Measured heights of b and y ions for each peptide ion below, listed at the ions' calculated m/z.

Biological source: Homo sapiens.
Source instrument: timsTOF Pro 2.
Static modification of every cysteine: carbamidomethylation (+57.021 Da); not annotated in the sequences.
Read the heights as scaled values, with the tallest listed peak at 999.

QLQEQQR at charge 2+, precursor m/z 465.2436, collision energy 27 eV
242.150 ; intensité 654 "b2",
370.208 ; intensité 407 "b3",
431.236 ; intensité 734 "y3",
499.251 ; intensité 407 "b4",
560.279 ; intensité 283 "y4",
688.337 ; intensité 999 "y5",
755.368 ; intensité 539 "b6",
801.421 ; intensité 389 "y6"

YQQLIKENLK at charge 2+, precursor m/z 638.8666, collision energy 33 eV
260.197 ; intensité 491 "y2",
292.129 ; intensité 622 "b2",
374.240 ; intensité 213 "y3",
420.188 ; intensité 761 "b3",
503.282 ; intensité 598 "y4",
533.272 ; intensité 229 "b4",
631.377 ; intensité 540 "y5",
646.356 ; intensité 549 "b5",
744.461 ; intensité 696 "y6",
857.545 ; intensité 720 "y7",
903.493 ; intensité 410 "b7",
985.604 ; intensité 999 "y8",
1017.536 ; intensité 418 "b8",
1113.663 ; intensité 385 "y9",
1130.620 ; intensité 467 "b9"

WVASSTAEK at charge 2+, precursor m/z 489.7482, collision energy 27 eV
276.155 ; intensité 47 "y2",
286.155 ; intensité 60 "b2",
347.193 ; intensité 48 "y3",
357.192 ; intensité 36 "b3",
448.240 ; intensité 39 "y4",
535.272 ; intensité 82 "y5",
622.304 ; intensité 51 "y6",
693.341 ; intensité 999 "y7",
792.410 ; intensité 99 "y8",
832.384 ; intensité 17 "b8"

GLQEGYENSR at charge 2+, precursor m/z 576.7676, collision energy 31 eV
262.151 ; intensité 166 "y2",
299.171 ; intensité 102 "b3",
376.194 ; intensité 145 "y3",
428.214 ; intensité 45 "b4",
485.235 ; intensité 108 "b5",
505.237 ; intensité 159 "y4",
648.299 ; intensité 174 "b6",
668.300 ; intensité 85 "y5",
725.321 ; intensité 659 "y6",
777.341 ; intensité 87 "b7",
854.364 ; intensité 999 "y7",
982.422 ; intensité 204 "y8"

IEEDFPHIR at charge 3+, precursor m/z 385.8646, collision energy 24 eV
243.134 ; intensité 217 "b2",
261.661 ; intensité 165 "y4²⁺",
288.203 ; intensité 162 "y2",
425.262 ; intensité 174 "y3",
457.230 ; intensité 124 "y7²⁺",
487.203 ; intensité 87 "b4",
521.751 ; intensité 199 "y8²⁺",
522.315 ; intensité 999 "y4",
669.383 ; intensité 69 "y5",
784.410 ; intensité 164 "y6",
913.453 ; intensité 119 "y7"

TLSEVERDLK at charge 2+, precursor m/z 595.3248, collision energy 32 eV
215.139 ; intensité 59 "b2",
260.197 ; intensité 65 "y2",
530.282 ; intensité 32 "b5",
659.325 ; intensité 29 "b6",
815.426 ; intensité 24 "b7",
930.453 ; intensité 39 "b8",
975.511 ; intensité 999 "y8",
1043.537 ; intensité 54 "b9",
1088.595 ; intensité 63 "y9"

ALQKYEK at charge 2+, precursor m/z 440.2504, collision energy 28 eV
276.155 ; intensité 148 "y2",
313.187 ; intensité 164 "b3",
439.219 ; intensité 430 "y3",
441.282 ; intensité 66 "b4",
567.314 ; intensité 558 "y4",
604.345 ; intensité 90 "b5",
695.372 ; intensité 999 "y5",
733.388 ; intensité 260 "b6",
808.456 ; intensité 295 "y6"

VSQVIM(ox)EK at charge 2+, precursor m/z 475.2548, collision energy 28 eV
276.155 ; intensité 461 "y2",
315.166 ; intensité 385 "b3",
414.235 ; intensité 335 "b4",
423.191 ; intensité 335 "y3",
527.319 ; intensité 233 "b5",
536.275 ; intensité 573 "y4",
635.343 ; intensité 999 "y5",
763.402 ; intensité 350 "y6",
803.397 ; intensité 112 "b7",
850.434 ; intensité 776 "y7"